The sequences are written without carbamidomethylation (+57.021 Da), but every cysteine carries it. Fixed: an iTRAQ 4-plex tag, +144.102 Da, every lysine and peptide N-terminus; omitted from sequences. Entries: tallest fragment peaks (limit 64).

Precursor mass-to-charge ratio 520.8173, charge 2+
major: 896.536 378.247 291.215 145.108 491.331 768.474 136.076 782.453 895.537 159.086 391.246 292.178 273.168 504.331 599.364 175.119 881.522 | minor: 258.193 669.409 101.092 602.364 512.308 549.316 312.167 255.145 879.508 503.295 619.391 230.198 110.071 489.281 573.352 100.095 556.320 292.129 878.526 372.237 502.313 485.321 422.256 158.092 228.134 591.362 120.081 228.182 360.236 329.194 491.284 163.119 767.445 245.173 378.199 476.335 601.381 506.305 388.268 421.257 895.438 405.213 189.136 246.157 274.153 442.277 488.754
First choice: QVLNIGPR
Estimated confidence: near certain
Runners-up: none found
Modifications: only the fixed ones
Monoisotopic mass: 1039.6260 Da
Error: -5.7 ppm
Matched intensity: 25%
Bond coverage: 6 of 7
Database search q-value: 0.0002
Observed mass: 1039.620 Da
Annotated peaks: [(145.108, "tag ion"), (158.092, "y1-NH3"), (175.119, "y1"), (245.173, "a1"), (255.145, "y2-NH3"), (273.168, "b1"), (312.167, "y3-NH3"), (329.194, "y3"), (372.237, "b2"), (442.277, "y4"), (485.321, "b3"), (512.308, "precursor-NH3²⁺"), (556.320, "y5"), (599.364, "b4"), (669.409, "y6"), (768.474, "y7")]

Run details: This sample is of Mus musculus origin. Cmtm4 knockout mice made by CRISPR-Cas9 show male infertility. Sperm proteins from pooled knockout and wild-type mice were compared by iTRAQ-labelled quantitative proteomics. Sample conditions: material: sperm; itraq mix: Cmtm4 knockout and wild type. The digest was prepared with trypsin. The data come from Q Exactive.